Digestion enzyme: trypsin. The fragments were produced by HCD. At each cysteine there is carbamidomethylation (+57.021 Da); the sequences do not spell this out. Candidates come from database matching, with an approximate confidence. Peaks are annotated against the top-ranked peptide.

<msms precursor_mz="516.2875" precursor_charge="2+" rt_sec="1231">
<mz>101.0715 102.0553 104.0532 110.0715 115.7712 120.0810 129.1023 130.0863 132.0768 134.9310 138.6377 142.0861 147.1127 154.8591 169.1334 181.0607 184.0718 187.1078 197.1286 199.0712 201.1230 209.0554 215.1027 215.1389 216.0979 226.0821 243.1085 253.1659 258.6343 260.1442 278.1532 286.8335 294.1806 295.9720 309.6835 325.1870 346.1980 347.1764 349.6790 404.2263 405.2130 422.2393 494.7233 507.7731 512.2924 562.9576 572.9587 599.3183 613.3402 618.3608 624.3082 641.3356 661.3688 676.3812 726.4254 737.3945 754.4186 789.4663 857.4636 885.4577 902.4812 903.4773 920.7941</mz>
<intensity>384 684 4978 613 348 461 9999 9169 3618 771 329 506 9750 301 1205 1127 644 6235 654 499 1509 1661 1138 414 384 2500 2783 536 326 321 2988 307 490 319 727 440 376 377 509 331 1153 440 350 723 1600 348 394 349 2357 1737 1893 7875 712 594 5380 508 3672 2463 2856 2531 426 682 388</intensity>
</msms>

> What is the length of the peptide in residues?
8 residues in total.

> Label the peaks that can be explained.
| m/z | ion |
|---|---|
| 147.1127 | y1 |
| 278.1532 | y2 |
| 676.3812 | y5 |
| 789.4663 | y6 |
| 243.1085 | b2 |
| 512.2924 | b4 |
| 641.3356 | b5 |
| 754.4186 | b6 |
| 885.4577 | b7 |
| 129.1023 | y1-H2O |
| 130.0863 | y1-NH3 |
| 260.1442 | y2-H2O |
| 226.0821 | b2-NH3 |
| 624.3082 | b5-NH3 |
| 737.3945 | b6-NH3 |
| 613.3402 | a5 |
| 726.4254 | a6 |
| 857.4636 | a7 |
| 507.7731 | precursor-NH3++ |
| 101.0715 | immonium Q |
| 102.0553 | immonium E |
| 104.0532 | immonium M |

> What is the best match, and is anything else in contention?
NQLREIMK
Est. probability: 99%

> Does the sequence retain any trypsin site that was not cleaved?
1; cleavage was missed after R4.

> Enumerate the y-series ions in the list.
y1, y2, y5 and y6.

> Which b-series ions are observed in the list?
b2, b4, b5, b6 and b7.

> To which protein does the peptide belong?
Annexin A8 (Anxa8, O35640), residues 126 to 133.